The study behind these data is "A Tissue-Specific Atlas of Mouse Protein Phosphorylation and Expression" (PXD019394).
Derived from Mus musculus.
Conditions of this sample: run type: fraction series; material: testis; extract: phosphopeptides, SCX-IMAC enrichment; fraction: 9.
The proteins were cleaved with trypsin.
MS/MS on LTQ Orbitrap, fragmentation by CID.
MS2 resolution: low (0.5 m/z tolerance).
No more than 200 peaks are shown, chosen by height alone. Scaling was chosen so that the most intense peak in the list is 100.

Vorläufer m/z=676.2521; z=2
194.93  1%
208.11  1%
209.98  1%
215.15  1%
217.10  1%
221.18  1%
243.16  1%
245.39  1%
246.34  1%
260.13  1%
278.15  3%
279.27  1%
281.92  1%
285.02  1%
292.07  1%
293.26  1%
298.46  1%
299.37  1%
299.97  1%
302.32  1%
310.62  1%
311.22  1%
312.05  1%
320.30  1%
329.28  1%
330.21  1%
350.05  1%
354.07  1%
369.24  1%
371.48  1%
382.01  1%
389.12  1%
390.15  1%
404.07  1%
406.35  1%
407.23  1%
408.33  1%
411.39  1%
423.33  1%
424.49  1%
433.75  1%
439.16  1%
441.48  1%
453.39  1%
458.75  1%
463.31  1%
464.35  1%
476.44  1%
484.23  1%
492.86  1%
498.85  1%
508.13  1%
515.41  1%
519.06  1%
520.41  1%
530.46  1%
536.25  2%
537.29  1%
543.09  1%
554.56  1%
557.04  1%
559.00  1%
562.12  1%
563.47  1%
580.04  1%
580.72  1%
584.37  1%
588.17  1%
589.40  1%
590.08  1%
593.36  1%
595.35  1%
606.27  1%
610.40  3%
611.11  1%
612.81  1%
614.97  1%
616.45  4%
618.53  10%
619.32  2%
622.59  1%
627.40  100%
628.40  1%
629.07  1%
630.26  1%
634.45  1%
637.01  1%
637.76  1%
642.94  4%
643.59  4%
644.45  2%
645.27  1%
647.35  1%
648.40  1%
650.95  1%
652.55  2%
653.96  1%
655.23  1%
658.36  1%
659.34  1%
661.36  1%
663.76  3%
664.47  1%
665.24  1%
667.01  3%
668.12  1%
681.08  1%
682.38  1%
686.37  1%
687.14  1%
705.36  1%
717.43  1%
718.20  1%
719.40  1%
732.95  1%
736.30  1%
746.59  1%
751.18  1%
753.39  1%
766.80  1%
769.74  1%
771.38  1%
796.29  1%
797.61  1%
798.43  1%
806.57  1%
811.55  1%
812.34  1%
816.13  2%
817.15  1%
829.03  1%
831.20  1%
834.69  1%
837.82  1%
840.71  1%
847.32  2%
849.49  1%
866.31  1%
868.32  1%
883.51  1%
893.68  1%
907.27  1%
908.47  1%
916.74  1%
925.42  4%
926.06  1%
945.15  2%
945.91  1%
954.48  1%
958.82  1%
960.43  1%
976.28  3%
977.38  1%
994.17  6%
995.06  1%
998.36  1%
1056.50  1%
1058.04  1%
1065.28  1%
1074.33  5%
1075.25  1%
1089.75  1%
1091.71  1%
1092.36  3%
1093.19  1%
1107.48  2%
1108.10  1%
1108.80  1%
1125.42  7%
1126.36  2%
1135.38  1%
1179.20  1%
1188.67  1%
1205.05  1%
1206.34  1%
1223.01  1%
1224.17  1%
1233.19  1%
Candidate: KMS(+79.97)EMEEEMK - near certain, 99%
Mods: phosphorylation on S3 | Elemental formula: C50H87N12O23PS3 | Calculated mass: 1350.4907 Da | Share of listed intensity explained: 51% | Bond coverage: 4 of 9 | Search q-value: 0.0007 | Neutral mass: 1350.490 Da
Matched peaks: 278.15 is y2, 536.25 is y4, 925.42 is y7, 1092.36 is y8, 816.13 is b6, 1125.42 is y9-H3PO4, 976.28 is b8-H3PO4, 627.40 is precursor-H3PO4++, 537.29 is y4 M+1, 817.15 is b6 M+1, 977.38 is b8-H3PO4 M+1, 1093.19 is y8 M+1, 1126.36 is y9-H3PO4 M+1